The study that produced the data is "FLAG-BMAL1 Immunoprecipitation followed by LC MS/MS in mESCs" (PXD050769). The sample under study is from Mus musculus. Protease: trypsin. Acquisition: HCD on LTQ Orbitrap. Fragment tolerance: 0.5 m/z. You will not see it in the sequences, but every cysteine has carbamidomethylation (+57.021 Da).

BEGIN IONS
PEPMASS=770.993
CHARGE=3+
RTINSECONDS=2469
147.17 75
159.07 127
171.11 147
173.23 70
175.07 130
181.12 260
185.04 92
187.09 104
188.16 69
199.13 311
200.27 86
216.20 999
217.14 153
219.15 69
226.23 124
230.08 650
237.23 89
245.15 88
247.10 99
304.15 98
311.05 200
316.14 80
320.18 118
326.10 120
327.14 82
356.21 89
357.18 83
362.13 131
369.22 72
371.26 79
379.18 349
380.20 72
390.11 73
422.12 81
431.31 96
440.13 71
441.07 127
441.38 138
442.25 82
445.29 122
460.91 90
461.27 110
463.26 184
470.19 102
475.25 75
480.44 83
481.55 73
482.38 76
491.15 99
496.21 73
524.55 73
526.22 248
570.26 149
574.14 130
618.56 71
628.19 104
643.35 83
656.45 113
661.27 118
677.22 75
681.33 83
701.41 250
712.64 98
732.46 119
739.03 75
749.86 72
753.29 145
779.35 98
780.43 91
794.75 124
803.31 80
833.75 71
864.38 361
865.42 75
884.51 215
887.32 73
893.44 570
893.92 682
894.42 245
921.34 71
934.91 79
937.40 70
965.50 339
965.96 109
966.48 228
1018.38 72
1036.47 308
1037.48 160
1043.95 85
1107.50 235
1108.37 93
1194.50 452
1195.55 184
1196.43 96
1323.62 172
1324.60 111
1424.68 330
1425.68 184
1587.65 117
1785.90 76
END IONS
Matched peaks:
175.07 → y1+
304.15 → y2+
441.38 → y3+
570.26 → y4+
701.41 → y5+
864.38 → y6+
965.50 → y7+
1036.47 → y8+
1107.50 → y9+
1194.50 → y10+
1323.62 → y11+
1424.68 → y12+
1587.65 → y13+
794.75 → y13++
1785.90 → y15+
893.44 → y15++
216.20 → b2+
379.18 → b3+
526.22 → b4+
887.32 → b7+
1018.38 → y8-H2O+
884.51 → y15-H2O++
199.13 → b2-NH3+
362.13 → b3-NH3+
380.20 → b3+ 13C
865.42 → y6+ 13C
1037.48 → y8+ 13C
1108.37 → y9+ 13C
1195.55 → y10+ 13C
1324.60 → y11+ 13C
1425.68 → y12+ 13C
Ranking: {"SQYM[+15.9949]PTYTESAATYMEHER": 0.99}
Elemental formula: C98H143N25O36S2 | Monoisotopic mass: 2309.9569 Da | Intensity explained: 46% | Backbone bonds with an ion: 16 of 18 | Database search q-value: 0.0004 | Protein's organism: Mus musculus | Neutral mass: 2309.957 Da | Order taken from the database: S1-Q2, P5-T6